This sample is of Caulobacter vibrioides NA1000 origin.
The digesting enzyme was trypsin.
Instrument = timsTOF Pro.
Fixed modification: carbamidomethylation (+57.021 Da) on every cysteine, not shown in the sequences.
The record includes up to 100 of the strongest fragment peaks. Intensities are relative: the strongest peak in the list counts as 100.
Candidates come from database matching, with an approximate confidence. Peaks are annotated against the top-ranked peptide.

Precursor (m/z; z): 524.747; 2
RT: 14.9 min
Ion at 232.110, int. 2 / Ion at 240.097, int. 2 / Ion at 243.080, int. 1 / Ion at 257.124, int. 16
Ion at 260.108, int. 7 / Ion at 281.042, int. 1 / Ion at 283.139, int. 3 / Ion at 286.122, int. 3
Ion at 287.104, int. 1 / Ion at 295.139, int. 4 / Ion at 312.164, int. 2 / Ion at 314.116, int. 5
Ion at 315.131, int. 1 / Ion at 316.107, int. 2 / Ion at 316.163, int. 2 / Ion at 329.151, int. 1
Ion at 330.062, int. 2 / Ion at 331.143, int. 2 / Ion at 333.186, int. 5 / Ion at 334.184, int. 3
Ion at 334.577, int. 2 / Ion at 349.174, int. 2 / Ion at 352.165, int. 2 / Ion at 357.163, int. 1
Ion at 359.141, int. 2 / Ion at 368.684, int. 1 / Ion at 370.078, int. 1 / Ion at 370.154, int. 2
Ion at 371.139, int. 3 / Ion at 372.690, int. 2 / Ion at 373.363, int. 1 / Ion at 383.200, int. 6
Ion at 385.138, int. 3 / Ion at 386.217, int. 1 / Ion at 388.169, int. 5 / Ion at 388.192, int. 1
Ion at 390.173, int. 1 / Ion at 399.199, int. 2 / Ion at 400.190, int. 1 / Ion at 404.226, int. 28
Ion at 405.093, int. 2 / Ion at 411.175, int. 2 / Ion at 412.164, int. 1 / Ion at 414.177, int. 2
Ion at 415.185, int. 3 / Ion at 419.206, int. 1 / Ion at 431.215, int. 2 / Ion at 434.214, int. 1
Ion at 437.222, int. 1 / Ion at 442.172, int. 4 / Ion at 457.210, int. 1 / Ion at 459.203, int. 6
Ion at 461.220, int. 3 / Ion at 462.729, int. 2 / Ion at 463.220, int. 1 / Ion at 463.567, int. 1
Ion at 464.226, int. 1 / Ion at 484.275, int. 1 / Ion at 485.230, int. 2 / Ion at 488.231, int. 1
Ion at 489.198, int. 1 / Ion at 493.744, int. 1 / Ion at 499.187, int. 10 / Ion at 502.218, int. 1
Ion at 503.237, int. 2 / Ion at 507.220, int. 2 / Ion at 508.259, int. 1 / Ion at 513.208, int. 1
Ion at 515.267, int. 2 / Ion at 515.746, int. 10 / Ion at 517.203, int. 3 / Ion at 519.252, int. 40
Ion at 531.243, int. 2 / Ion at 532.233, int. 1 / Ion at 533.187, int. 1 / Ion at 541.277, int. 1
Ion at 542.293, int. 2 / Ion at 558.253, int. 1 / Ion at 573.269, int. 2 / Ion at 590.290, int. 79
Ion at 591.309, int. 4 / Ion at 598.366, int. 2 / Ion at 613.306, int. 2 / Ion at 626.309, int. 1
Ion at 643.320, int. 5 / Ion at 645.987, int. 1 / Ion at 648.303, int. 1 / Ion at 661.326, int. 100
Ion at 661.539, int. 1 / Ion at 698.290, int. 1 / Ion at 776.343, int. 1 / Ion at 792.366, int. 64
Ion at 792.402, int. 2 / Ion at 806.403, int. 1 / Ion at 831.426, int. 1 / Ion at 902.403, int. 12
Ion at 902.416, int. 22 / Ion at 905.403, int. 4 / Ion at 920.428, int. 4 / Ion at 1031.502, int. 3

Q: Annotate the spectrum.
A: 333.186 y3 | 404.226 y4 | 519.252 y5 | 590.290 y6 | 661.326 y7 | 792.366 y8 | 920.428 y9 | 257.124 b3 | 388.169 b4 | 459.203 b5 | 316.163 y3-17 | 386.217 y4-18 | 643.320 y7-18 | 902.416 y9-18 | 240.097 b3-17 | 370.154 b4-18 | 371.139 b4-17 | 442.172 b5-17 | 513.208 b6-17 | 698.290 b8-18 | 515.746 parent-18(2+) | 232.110 int QM-28 | 260.108 int QM | 331.143 int AQM

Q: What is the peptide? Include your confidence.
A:
1) GAQMAADAASR (high, 99%)

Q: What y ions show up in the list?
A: y3, y4, y5, y6, y7, y8 and y9.

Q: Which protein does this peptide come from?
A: Transcriptional regulatory protein FlbD (flbD, P17899), residues 380 to 390.

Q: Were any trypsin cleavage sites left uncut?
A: Missed sites: 0.

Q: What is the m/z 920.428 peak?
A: The peak at m/z 920.428 belongs to y9, i.e. the last 9 residues (QMAADAASR), charge 1+.